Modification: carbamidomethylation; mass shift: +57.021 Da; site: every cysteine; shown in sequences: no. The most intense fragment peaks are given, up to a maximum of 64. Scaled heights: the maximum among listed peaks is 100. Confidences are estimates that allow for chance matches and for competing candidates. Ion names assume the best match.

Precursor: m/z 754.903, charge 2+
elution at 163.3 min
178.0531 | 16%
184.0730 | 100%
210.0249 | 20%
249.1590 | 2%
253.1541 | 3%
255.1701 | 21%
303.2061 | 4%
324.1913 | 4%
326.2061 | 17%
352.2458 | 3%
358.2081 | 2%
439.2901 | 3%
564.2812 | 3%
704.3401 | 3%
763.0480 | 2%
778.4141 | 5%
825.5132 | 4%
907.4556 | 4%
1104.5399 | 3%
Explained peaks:
| m/z | ion |
|---|---|
| 564.2812 | y5 |
| 778.4141 | y7 +TI |
| 907.4556 | y8 +E |
| 255.1701 | b2 +(+27.99)-LL |
| 326.2061 | b3 +A |
| 439.2901 | b4 +L |
Peptide matches:
  (+27.99)-LLALYETISQAMK, 0.85
Matched intensity: 25%
Backbone bonds with an ion: 6 of 12
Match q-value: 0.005
Neutral mass: 1507.791 Da

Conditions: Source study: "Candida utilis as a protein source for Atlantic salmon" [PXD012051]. Organism(s): Salmo salar. Recorded for this sample: material: blood plasma. Proteolytic enzyme: trypsin. Mass spectrometer used: Q Exactive.